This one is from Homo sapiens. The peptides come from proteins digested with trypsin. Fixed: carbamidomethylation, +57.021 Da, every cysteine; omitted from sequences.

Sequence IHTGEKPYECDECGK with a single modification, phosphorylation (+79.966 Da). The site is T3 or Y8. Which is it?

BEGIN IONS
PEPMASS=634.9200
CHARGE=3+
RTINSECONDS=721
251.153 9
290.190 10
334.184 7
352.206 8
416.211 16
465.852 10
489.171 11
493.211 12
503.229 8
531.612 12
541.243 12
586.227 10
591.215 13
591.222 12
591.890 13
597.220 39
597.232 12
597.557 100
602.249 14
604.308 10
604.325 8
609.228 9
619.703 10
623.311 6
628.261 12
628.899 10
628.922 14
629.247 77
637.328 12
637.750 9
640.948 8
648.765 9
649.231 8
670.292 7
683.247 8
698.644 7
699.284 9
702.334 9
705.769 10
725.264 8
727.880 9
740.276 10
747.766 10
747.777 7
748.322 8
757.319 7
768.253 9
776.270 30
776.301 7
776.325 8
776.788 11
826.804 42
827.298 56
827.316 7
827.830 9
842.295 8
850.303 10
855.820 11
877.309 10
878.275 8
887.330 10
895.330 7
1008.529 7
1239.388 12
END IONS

The modification is located at Y8, i.e. IHTGEKPY(ph)ECDECGK. Supporting ion data: y10++ at 683.247, y11++ at 747.766 and y12++ at 776.270. Fit: Y8, not T3.

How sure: probable
Assigned peaks: {"629.25": "precursor-NH3+++", "826.80": "y13++", "597.22": "y14+++", "776.27": "y12++", "416.21": "internal TGEK", "602.25": "precursor-H3PO4+++", "628.92": "precursor-H2O+++", "591.22": "y5-NH3", "493.21": "y4", "747.77": "y11++", "705.77": "b11++", "850.30": "b13++", "768.25": "y6", "251.15": "b2", "683.25": "y10++", "895.33": "y14++", "334.18": "b3-H2O"}